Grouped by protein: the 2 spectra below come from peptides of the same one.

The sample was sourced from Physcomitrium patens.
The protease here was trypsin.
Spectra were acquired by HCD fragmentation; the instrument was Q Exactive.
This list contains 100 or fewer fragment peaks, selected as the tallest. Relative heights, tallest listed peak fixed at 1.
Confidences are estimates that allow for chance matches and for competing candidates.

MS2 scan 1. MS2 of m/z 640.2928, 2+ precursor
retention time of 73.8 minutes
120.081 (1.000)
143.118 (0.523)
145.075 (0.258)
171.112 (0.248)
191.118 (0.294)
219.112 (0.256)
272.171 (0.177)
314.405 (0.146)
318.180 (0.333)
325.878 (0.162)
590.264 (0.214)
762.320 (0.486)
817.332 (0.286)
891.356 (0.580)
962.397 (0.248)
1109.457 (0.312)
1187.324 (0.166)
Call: AVFAEGDC(+57.02)GTPR [0.99]
What each peak is:
120.081: Imm-F
143.118: a2
171.112: b2
191.118: internal FA-28
219.112: internal FA
272.171: y2
318.180: b3
590.264: y5
762.320: y7
891.356: y8
962.397: y9
1109.457: y10

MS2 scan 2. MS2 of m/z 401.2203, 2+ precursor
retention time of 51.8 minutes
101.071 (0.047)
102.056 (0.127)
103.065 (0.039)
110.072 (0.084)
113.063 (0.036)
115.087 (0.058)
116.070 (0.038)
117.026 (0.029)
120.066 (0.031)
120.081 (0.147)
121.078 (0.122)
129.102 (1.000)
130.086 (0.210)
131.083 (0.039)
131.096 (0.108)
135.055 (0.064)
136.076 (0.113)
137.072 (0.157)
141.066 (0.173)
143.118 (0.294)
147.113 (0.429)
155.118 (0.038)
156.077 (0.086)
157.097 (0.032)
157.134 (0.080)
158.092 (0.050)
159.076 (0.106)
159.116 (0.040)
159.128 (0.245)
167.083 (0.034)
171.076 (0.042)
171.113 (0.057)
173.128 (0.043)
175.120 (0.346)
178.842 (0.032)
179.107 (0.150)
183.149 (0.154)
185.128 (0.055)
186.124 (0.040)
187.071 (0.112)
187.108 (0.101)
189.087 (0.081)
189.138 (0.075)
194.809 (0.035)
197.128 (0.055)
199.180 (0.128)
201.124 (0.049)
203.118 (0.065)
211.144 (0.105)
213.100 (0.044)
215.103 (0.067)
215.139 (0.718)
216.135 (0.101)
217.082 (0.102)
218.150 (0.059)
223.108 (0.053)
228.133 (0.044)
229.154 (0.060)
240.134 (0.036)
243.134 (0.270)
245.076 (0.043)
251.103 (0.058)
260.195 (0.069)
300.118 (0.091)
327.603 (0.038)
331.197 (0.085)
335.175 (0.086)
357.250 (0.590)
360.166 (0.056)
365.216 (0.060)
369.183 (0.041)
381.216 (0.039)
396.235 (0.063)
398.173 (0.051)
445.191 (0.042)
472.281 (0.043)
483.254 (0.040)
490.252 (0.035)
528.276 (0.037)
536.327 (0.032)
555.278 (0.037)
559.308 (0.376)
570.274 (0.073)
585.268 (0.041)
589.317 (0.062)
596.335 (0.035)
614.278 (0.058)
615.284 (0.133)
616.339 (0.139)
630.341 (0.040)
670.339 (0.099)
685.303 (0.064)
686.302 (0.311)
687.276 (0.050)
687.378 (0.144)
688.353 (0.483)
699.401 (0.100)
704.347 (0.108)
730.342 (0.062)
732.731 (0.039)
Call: LESDPIK [0.99]
What each peak is:
102.056: Imm-E
129.102: y1-18
130.086: y1-17
147.113: y1
215.139: a2
243.134: b2
260.195: y2
300.118: internal SDP
357.250: y3
445.191: b4
472.281: y4
559.308: y5
670.339: y6-18
688.353: y6

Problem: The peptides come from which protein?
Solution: Glucose-6-phosphate isomerase (LOC112278436, A0A2K1IAL8).

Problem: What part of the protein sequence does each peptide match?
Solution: LESDPIK (99-105), AVFAEGDCGTPR (618-629).

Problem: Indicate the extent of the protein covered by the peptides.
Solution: They cover 3% of the protein, 19 of its 646 residues.